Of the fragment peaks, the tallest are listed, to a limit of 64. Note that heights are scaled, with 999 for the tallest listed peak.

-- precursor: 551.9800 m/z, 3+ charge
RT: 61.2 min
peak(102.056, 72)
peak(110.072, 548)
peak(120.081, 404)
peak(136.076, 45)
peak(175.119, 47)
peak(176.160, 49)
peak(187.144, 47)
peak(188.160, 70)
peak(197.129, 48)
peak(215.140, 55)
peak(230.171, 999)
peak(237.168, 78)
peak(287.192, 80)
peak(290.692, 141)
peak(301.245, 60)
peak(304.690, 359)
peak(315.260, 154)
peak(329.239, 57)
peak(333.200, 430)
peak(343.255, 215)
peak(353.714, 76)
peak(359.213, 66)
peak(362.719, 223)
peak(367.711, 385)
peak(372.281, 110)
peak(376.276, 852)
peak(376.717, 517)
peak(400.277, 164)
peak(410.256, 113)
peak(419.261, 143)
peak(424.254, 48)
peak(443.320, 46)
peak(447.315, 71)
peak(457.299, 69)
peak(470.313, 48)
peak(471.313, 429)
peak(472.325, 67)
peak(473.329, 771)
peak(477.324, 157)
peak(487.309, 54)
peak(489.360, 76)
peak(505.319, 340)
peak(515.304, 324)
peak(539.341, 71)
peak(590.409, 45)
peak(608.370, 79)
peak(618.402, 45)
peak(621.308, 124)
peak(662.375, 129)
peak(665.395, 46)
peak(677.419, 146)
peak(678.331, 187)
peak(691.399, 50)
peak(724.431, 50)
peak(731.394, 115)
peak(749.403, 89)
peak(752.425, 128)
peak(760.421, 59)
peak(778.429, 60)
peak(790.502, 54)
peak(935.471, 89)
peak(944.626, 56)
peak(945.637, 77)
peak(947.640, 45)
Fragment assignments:
- y1 +K(tmt), 376.276
- y2 +E, 505.319
- y3 +I, 618.402
- b1 +(tmt)-G, 287.192
- b2 +I, 400.277
- b3 +D, 515.304
- b4 +F, 662.375
- b5 +S, 749.403
- b7 +AD, 935.471
- b5-H2O, 731.394
- a2, 372.281
- a3, 487.309
- Imm-E, 102.056
- Imm-F, 120.081
- intact tag, 230.171
Assignment: (tmt)-GIDFSADTIEK(tmt) [99%]
Modifications: a TMT 6/10/11-plex tag on the N-terminus and a TMT 6/10/11-plex tag on K11; Precursor error: +9.3 ppm; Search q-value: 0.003; From protein: Cerebral dopamine neurotrophic factor (Cdnf, Q8CC36); Position in protein: 55-65; Species: Mus musculus; Observed mass: 1652.918 Da; Residues the ladder does not order: A6-D7

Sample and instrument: Sample from Mus musculus. Sample conditions: material: skeletal muscle. Digestion was done with trypsin. Data acquired on Q Exactive HF.